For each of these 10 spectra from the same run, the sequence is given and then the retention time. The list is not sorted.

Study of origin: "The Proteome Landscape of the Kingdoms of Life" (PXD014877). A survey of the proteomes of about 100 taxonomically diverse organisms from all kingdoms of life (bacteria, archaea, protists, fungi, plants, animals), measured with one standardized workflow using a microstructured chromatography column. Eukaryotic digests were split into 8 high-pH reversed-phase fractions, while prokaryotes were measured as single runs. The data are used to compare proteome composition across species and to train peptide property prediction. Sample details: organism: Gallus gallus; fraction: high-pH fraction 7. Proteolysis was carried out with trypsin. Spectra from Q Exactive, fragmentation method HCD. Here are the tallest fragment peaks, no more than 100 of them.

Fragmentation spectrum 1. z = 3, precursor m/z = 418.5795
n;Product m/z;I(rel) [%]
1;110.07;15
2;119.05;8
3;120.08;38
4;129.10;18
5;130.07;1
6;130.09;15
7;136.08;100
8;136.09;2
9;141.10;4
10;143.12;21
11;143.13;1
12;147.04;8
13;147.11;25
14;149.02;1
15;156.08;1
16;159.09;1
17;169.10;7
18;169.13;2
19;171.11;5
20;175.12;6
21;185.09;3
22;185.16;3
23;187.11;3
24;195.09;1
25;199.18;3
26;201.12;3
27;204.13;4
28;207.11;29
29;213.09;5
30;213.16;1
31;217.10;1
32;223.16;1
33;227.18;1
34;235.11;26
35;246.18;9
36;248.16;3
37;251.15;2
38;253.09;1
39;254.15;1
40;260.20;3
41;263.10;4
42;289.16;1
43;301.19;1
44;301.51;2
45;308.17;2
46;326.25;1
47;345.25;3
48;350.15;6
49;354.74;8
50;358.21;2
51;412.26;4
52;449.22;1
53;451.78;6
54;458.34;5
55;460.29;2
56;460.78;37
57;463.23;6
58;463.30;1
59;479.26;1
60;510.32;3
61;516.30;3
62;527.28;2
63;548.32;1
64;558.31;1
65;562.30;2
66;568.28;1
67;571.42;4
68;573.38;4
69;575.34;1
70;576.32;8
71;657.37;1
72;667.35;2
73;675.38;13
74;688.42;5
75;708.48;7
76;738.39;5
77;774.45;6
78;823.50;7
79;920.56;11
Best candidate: YAVPDHILVVK
Est. probability: 99%
Peak labels: 110.07 Imm-H, 129.10 y(1)-H2O, 130.09 y(1)-NH3, 136.08 Imm-Y, 143.12 internal AV-CO, 147.11 y(1), 171.11 internal AV, 185.09 internal PD-CO, 185.16 internal LV-CO, 199.18 internal IL-CO, 207.11 a(2), 213.09 internal PD, 213.16 internal LV, 217.10 b(2)-H2O, 223.16 internal HI-CO, 227.18 internal IL, 235.11 b(2), 246.18 y(2), 251.15 internal HI, 253.09 internal DH, 326.25 internal ILV, 345.25 y(3), 350.15 internal PDH, 354.74 y(6)^2, 412.26 y(7)^2, 451.78 y(8)-H2O^2, 458.34 y(4), 460.78 y(8)^2, 463.23 internal PDHI, 463.30 internal HILV, 479.26 internal DHIL, 510.32 y(9)^2, 571.42 y(5), 576.32 internal PDHIL, 675.38 internal PDHILV, 708.48 y(6), 823.50 y(7), 920.56 y(8)
RT: 110.9 min

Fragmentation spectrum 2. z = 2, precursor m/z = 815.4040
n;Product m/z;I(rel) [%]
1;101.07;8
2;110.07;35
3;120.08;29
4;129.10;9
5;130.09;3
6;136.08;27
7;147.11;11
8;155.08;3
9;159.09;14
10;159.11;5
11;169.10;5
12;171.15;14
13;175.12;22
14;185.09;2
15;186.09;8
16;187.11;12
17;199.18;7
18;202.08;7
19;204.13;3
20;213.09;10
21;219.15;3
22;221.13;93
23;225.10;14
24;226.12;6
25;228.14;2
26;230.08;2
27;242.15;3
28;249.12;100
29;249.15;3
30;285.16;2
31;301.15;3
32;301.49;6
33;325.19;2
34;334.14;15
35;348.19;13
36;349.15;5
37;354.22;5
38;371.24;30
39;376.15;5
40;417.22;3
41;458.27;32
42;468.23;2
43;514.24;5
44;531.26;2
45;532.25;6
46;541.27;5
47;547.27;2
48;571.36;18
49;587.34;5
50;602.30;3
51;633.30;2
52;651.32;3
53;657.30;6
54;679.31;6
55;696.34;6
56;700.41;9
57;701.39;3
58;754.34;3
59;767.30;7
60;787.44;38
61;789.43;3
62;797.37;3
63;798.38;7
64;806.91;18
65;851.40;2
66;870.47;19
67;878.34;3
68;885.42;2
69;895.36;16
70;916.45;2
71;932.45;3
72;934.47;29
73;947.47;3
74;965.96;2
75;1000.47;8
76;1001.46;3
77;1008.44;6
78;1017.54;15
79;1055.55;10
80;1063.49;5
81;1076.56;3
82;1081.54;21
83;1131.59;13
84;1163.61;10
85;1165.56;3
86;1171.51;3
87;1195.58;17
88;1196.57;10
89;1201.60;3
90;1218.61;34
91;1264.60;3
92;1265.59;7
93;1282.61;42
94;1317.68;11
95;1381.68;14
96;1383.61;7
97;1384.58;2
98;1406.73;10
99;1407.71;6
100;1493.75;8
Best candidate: TFVSNFM[Oxidation]SELSPVR
Est. probability: 99%
Peak labels: 120.08 Imm-F, 159.11 internal VS-CO, 169.10 internal VS-H2O, 175.12 y(1), 185.09 internal SP, 187.11 internal VS, 202.08 internal SN, 221.13 a(2), 249.12 b(2), 301.15 internal VSN, 348.19 b(3), 349.15 internal SNF, 354.22 y(3)-NH3, 371.24 y(3), 417.22 b(4)-H2O, 458.27 y(4), 531.26 b(5)-H2O, 532.25 b(5)-NH3, 541.27 y(9)^2, 571.36 y(5), 633.30 y(11)-NH3^2, 679.31 b(6)-NH3, 696.34 b(6), 700.41 y(6), 787.44 y(7), 870.47 y(8)-CH4SO, 916.45 y(8)-H2O, 934.47 y(8), 1017.54 y(9)-CH4SO, 1081.54 y(9), 1131.59 y(10)-CH4SO, 1195.58 y(10), 1218.61 y(11)-CH4SO, 1264.60 y(11)-H2O, 1265.59 y(11)-NH3, 1282.61 y(11), 1317.68 y(12)-CH4SO, 1381.68 y(12)
RT: 143.9 min

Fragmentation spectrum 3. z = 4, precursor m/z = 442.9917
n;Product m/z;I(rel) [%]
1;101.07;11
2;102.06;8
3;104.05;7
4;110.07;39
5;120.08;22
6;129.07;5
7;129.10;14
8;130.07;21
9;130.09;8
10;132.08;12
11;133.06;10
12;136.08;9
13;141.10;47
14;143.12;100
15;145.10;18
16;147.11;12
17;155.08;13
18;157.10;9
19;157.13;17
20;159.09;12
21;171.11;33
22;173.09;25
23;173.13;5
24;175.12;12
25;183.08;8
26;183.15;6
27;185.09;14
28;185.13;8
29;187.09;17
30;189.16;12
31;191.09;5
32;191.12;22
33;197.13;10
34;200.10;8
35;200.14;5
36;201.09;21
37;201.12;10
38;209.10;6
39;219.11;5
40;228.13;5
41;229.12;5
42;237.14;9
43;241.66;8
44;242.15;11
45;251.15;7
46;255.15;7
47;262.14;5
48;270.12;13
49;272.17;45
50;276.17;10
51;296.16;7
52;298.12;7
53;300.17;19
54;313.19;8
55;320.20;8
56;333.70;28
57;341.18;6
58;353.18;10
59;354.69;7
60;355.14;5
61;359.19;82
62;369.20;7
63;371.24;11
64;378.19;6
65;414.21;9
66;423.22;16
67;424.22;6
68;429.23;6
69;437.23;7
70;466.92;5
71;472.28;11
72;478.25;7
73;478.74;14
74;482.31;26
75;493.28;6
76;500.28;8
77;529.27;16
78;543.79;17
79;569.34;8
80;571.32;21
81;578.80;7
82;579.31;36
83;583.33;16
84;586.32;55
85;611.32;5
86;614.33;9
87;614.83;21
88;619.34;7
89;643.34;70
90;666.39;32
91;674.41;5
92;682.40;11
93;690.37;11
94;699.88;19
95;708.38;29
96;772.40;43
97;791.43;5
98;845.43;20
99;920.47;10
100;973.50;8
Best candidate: AVEALGAALQHHAEVPR
Est. probability: 99%
Peak labels: 101.07 Imm-Q, 102.06 Imm-E, 110.07 Imm-H, 143.12 a(2), 171.11 b(2), 175.12 y(1), 200.10 internal GAA, 242.15 internal ALG, 255.15 y(2)-NH3, 272.17 y(2), 313.19 internal ALQ, 353.18 b(4)-H2O, 354.69 y(6)^2, 371.24 y(3), 414.21 y(7)-H2O^2, 423.22 y(7)^2, 429.23 y(12)^3, 466.92 y(13)^3, 478.25 y(8)-H2O^2, 478.74 y(8)-NH3^2, 500.28 y(4), 543.79 y(9)^2, 571.32 y(5), 579.31 y(10)^2, 614.83 y(11)^2, 643.34 y(12)^2, 690.37 y(6)-H2O, 699.88 y(13)^2, 708.38 y(6), 845.43 y(7), 973.50 y(8)
RT: 95.0 min

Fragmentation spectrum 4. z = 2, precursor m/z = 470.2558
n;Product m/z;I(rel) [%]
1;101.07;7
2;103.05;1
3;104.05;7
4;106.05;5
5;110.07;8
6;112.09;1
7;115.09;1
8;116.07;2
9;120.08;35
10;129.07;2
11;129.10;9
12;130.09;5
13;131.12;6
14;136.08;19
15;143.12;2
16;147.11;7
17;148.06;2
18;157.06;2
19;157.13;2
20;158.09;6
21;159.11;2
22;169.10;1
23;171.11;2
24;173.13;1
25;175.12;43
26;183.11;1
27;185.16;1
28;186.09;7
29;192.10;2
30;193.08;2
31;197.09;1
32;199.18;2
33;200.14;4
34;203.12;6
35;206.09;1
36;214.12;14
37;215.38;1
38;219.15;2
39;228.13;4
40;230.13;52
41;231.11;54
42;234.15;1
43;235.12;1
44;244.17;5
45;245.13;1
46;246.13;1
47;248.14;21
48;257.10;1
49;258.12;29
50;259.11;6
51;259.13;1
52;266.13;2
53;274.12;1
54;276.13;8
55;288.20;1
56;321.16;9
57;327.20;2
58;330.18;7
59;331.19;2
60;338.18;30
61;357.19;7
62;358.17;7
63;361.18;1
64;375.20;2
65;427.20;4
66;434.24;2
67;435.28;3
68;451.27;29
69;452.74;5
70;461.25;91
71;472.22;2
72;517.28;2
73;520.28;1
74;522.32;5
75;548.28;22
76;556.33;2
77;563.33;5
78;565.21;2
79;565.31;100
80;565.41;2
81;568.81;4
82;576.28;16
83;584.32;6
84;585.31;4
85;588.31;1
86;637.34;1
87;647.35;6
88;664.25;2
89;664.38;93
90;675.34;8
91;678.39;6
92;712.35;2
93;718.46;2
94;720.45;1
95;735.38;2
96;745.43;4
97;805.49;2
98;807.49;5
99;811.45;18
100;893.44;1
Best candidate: QFVNLYR
Est. probability: 90%
Lower-ranked matches: QFVNIYR (5%)
Mass alone cannot separate the I and L versions.
Peak labels (top candidate): 101.07 a(1), 112.09 Imm-R-NH3, 120.08 Imm-F, 136.08 Imm-Y, 158.09 y(1)-NH3, 175.12 y(1), 200.14 internal NL-CO, 214.12 internal VN, 228.13 internal NL, 248.14 a(2), 258.12 b(2)-H2O, 259.11 b(2)-NH3, 276.13 b(2), 321.16 y(2)-NH3, 327.20 internal VNL, 338.18 y(2), 357.19 b(3)-H2O, 358.17 b(3)-NH3, 375.20 b(3), 434.24 y(3)-NH3, 451.27 y(3), 461.25 precursor-H2O^2, 472.22 b(4)-NH3, 548.28 y(4)-NH3, 565.31 y(4), 584.32 b(5)-H2O, 647.35 y(5)-NH3, 664.38 y(5), 811.45 y(6)
RT: 88.9 min

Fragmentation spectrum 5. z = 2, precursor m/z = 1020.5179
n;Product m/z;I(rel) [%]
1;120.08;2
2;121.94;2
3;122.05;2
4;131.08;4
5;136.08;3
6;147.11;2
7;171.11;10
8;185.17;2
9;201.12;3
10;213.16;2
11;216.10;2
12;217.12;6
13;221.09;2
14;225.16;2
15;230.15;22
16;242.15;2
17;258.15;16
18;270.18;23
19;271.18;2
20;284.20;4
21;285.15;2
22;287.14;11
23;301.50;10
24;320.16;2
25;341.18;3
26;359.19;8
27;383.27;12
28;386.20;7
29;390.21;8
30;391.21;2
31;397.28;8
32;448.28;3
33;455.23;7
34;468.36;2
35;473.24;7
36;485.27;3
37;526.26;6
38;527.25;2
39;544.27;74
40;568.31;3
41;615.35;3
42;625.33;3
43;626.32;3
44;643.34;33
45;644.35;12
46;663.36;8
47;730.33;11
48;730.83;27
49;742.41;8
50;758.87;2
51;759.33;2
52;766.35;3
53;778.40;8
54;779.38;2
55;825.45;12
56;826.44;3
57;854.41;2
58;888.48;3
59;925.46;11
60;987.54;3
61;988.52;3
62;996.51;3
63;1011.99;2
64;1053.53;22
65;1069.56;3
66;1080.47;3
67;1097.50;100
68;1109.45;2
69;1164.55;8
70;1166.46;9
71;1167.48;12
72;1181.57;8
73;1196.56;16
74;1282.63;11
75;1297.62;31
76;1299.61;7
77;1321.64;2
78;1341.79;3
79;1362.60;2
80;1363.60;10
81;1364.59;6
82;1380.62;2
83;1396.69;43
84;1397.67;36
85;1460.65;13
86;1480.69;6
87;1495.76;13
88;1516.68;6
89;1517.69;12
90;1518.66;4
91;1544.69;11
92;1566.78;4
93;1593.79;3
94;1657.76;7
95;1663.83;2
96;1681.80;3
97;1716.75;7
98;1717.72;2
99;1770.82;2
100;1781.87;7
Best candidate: VAVLLM[Oxidation]DTQGAFDSQSTIK
Est. probability: 99%
Peak labels: 120.08 Imm-F, 147.11 y(1), 171.11 b(2), 270.18 b(3), 284.20 internal AVL, 287.14 internal TQG, 383.27 b(4), 397.28 internal AVLL, 448.28 y(4), 663.36 y(6), 778.40 y(7), 925.46 y(8), 988.52 precursor-CH4SO^2, 996.51 y(9), 1011.99 precursor-NH3^2, 1053.53 y(10), 1164.55 y(11)-NH3, 1181.57 y(11), 1282.63 y(12), 1380.62 y(13)-NH3, 1397.67 y(13), 1480.69 y(14)-CH4SO, 1544.69 y(14), 1657.76 y(15)
RT: 136.2 min

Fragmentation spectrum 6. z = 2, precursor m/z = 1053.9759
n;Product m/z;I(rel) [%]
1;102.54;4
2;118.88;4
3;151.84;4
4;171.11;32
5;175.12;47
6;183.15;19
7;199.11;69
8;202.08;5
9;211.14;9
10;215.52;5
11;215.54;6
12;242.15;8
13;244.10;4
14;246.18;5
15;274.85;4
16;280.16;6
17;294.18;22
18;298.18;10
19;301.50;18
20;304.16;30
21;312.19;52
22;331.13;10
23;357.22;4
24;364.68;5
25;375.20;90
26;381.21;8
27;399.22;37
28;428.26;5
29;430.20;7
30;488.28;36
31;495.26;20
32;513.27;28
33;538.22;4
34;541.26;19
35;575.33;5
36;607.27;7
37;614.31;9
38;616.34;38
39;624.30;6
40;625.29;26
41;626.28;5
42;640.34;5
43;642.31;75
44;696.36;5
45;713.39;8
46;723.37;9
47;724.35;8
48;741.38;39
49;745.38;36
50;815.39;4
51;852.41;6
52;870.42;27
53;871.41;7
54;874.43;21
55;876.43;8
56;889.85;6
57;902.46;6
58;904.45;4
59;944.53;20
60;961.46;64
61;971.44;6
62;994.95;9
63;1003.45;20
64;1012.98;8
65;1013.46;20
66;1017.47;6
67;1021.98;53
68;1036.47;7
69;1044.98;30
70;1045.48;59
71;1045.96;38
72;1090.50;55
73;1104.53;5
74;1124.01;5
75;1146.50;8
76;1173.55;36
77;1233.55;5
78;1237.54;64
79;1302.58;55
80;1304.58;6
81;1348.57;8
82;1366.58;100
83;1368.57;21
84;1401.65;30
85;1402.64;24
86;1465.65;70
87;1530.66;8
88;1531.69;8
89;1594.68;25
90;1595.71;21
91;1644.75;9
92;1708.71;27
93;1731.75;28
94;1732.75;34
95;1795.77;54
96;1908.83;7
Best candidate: TPISNEVEM[Oxidation]ESEEQIAER
Est. probability: 99%
Peak labels: 171.11 a(2), 175.12 y(1), 183.15 internal PI-CO, 199.11 b(2), 202.08 internal SN, 211.14 internal PI, 242.15 internal QI, 244.10 internal NE, 280.16 internal PIS-H2O, 294.18 b(3)-H2O, 298.18 internal PIS, 304.16 y(2), 312.19 b(3), 331.13 internal SNE, 375.20 y(3), 381.21 b(4)-H2O, 399.22 b(4), 430.20 internal SNEV, 488.28 y(4), 495.26 b(5)-H2O, 513.27 b(5), 541.26 internal PISNE, 614.31 a(6), 616.34 y(5), 624.30 b(6)-H2O, 625.29 b(6)-NH3, 642.31 b(6), 723.37 b(7)-H2O, 724.35 b(7)-NH3, 741.38 b(7), 745.38 y(6), 852.41 b(8)-H2O, 870.42 b(8), 874.43 y(7), 961.46 y(8), 994.95 y(17)-NH3^2, 1003.45 y(17)^2, 1017.47 b(9), 1021.98 precursor-CH4SO^2, 1044.98 precursor-H2O^2, 1045.48 precursor-NH3^2, 1090.50 y(9), 1146.50 b(10), 1173.55 y(10)-CH4SO, 1233.55 b(11), 1237.54 y(10), 1302.58 y(11)-CH4SO, 1348.57 y(11)-H2O, 1366.58 y(11), 1401.65 y(12)-CH4SO, 1465.65 y(12), 1594.68 y(13), 1708.71 y(14), 1732.75 b(15), 1795.77 y(15), 1908.83 y(16)
RT: 101.2 min

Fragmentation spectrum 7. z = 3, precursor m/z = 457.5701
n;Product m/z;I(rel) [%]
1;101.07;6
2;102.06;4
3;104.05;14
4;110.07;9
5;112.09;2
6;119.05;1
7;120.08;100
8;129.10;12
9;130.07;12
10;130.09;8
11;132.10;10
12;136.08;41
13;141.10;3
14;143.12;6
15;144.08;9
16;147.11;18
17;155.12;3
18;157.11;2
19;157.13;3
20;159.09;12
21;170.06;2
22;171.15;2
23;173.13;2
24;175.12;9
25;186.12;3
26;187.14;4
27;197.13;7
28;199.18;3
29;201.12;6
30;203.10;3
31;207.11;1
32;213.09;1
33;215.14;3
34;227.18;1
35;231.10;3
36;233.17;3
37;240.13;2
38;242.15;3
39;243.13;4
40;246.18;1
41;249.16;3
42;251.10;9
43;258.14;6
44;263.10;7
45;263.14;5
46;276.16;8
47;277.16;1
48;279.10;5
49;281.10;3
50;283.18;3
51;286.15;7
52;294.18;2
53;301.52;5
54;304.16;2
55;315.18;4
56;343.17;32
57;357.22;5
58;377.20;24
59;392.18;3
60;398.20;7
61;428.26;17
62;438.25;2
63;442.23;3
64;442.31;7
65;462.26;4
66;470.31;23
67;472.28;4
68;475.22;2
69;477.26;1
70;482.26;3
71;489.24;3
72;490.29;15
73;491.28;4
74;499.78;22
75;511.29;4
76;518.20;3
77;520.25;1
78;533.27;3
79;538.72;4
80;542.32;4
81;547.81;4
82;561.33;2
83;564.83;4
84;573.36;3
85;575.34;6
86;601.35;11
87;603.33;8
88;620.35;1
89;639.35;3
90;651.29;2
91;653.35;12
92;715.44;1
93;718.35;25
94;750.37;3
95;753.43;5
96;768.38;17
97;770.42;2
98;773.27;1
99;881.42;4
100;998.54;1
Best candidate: RGELFDYLTEK
Est. probability: 99%
Peak labels: 102.06 Imm-E, 112.09 Imm-R-NH3, 120.08 Imm-F, 129.10 y(1)-H2O, 130.09 y(1)-NH3, 136.08 Imm-Y, 147.11 y(1), 187.14 internal LT-CO, 197.13 internal LT-H2O, 203.10 internal TE-CO, 213.09 internal TE-H2O, 215.14 internal LT, 231.10 internal TE, 243.13 internal EL, 249.16 internal YL-CO, 251.10 internal DY-CO, 258.14 y(2)-H2O, 263.10 internal FD, 276.16 y(2), 277.16 internal YL, 279.10 internal DY, 315.18 a(3), 343.17 b(3), 377.20 y(3), 392.18 internal DYL, 438.25 b(4)-H2O, 472.28 y(4)-H2O, 489.24 b(8)-NH3^2, 490.29 y(4), 575.34 a(5), 603.33 b(5), 653.35 y(5), 718.35 b(6), 750.37 y(6)-H2O, 768.38 y(6), 881.42 b(7)
RT: 121.9 min

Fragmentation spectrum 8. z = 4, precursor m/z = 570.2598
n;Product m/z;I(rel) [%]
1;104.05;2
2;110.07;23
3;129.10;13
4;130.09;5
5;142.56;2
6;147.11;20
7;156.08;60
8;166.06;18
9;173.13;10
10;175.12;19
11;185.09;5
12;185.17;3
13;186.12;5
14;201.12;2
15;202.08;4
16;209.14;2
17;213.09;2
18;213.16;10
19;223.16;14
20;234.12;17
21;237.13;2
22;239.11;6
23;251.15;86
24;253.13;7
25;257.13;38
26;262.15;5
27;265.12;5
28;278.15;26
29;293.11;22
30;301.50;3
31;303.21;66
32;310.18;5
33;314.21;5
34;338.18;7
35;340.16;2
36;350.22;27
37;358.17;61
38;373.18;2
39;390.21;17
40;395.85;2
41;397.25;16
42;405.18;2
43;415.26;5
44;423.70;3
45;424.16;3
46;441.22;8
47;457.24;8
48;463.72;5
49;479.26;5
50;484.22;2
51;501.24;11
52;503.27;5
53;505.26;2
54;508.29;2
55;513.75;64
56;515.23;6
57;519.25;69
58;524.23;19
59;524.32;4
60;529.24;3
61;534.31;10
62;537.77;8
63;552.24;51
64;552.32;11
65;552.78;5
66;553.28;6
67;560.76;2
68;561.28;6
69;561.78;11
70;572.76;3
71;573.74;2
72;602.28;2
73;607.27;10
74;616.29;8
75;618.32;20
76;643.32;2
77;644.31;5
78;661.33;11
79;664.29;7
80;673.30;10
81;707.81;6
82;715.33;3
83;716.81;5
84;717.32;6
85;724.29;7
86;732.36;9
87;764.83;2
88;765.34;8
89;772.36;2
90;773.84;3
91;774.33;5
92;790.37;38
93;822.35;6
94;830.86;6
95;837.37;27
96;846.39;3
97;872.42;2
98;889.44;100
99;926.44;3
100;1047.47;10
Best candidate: TVHQQDHSNPSNSNNVEQSR
Est. probability: 99%
Peak labels: 110.07 Imm-H, 173.13 a(2), 175.12 y(1), 201.12 b(2), 262.15 y(2), 338.18 b(3), 358.17 y(6)-NH3^2, 373.18 y(3)-NH3, 390.21 y(3), 423.70 b(7)^2, 501.24 y(4)-H2O, 515.23 b(9)-H2O^2, 519.25 y(4), 524.23 b(9)^2, 572.76 b(10)^2, 607.27 b(11)-H2O^2, 616.29 b(11)^2, 618.32 y(5), 664.29 b(12)-H2O^2, 673.30 b(12)^2, 707.81 b(13)-H2O^2, 715.33 y(6)-NH3, 716.81 b(13)^2, 717.32 b(13)^2 isotope, 732.36 y(6), 764.83 b(14)-H2O^2, 773.84 b(14)^2, 822.35 b(15)-NH3^2, 830.86 b(15)^2, 846.39 b(7), 1047.47 b(9)
RT: 22.9 min

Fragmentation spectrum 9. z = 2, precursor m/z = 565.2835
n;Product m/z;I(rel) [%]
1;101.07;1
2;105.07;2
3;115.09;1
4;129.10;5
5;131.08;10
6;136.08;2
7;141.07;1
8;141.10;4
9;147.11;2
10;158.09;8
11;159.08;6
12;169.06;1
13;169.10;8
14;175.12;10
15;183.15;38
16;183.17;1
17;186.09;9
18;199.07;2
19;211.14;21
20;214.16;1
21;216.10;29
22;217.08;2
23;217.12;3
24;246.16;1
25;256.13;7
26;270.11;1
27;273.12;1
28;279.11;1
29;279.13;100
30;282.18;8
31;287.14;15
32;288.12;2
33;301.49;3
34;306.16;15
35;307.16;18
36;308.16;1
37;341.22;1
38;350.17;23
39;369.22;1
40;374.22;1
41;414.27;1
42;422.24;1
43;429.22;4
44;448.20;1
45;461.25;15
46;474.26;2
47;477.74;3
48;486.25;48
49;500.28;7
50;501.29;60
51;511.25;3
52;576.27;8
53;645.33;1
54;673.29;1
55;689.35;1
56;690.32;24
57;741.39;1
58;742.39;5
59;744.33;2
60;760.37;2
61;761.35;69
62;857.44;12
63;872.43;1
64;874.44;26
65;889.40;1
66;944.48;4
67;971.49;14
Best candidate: SAPLANDSQAR
Est. probability: 99%
Peak labels: 101.07 Imm-Q, 131.08 a(2), 141.07 b(2)-H2O, 158.09 y(1)-NH3, 159.08 b(2), 175.12 y(1), 246.16 y(2), 256.13 b(3), 282.18 internal APL, 287.14 internal SQA, 341.22 a(4), 369.22 b(4), 374.22 y(3), 461.25 y(4), 477.74 y(9)-NH3^2, 486.25 y(9)^2, 511.25 internal PLAND, 576.27 y(5), 673.29 y(6)-NH3, 690.32 y(6), 744.33 y(7)-NH3, 761.35 y(7), 874.44 y(8), 971.49 y(9)
RT: 31.5 min

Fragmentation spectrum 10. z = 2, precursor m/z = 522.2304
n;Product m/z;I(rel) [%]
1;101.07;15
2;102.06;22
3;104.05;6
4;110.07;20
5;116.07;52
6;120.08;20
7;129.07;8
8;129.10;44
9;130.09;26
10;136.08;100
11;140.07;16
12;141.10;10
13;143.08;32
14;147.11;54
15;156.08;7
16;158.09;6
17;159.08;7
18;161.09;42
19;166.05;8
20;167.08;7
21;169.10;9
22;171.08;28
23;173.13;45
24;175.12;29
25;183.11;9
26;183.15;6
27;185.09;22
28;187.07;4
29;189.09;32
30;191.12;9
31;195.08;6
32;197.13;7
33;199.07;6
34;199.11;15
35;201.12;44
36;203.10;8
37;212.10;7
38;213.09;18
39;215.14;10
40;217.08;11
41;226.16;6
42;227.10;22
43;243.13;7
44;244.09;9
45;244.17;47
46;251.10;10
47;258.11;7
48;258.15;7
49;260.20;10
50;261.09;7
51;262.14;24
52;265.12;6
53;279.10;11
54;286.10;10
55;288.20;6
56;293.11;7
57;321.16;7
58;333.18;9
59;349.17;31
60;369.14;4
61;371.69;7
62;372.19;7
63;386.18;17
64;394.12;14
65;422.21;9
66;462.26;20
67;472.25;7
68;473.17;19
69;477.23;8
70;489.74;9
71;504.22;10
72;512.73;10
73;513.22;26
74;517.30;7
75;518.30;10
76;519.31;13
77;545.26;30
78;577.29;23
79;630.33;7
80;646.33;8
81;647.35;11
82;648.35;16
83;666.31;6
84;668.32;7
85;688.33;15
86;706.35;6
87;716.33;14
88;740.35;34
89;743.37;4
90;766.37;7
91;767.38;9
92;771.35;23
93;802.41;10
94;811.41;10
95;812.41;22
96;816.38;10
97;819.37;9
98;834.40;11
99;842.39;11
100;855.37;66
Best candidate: STDYDLSDK
Est. probability: 99%
Peak labels: 129.10 y(1)-H2O, 130.09 y(1)-NH3, 136.08 Imm-Y, 147.11 y(1), 161.09 a(2), 171.08 b(2)-H2O, 189.09 b(2), 262.14 y(2), 286.10 b(3)-H2O, 349.17 y(3), 394.12 internal DYD, 462.26 y(4), 513.22 precursor-H2O^2, 577.29 y(5), 740.35 y(6), 855.37 y(7)
RT: 43.8 min